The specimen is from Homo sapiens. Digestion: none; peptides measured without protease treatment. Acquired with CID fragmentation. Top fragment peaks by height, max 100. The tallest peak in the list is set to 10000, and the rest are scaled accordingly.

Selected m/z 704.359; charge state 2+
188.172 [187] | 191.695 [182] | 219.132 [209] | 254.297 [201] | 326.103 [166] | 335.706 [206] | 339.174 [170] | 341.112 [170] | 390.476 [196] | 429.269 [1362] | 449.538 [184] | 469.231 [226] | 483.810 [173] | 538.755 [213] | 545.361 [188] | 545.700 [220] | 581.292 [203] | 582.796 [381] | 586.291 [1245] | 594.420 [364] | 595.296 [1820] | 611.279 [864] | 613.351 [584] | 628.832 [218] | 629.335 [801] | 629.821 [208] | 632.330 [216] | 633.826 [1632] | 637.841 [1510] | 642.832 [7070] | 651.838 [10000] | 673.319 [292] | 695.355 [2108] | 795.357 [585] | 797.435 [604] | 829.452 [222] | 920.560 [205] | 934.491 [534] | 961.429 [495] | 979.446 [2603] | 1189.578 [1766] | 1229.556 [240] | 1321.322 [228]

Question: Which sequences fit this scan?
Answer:
- GSVTEHPSPSPLLS (0.99)

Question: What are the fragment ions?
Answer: 651.838: b13++ | 642.832: b13-H2O++ | 979.446: b10 | 695.355: precursor-H2O++ | 595.296: b12++ | 1189.578: b12 | 429.269: y4 | 586.291: b12-H2O++ | 611.279: b6 | 797.435: y8 | 795.357: b8 | 613.351: y6 | 934.491: y9 | 961.429: b10-H2O | 582.796: y11++ | 632.330: y12++ | 538.755: b11++ | 219.132: y2

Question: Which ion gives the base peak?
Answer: The peak at m/z 651.838 is the ion b13++, which here means the first 13 residues (GSVTEHPSPSPLL), charge 2+.

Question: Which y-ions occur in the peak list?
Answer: y2, y4, y6, y8, y9, y11 and y12.

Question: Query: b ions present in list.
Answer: b6, b8, b10, b11, b12 and b13.

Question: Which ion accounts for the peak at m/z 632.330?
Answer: Peak at m/z 632.330, assigned y12++: the last 12 residues (VTEHPSPSPLLS), charge 2+.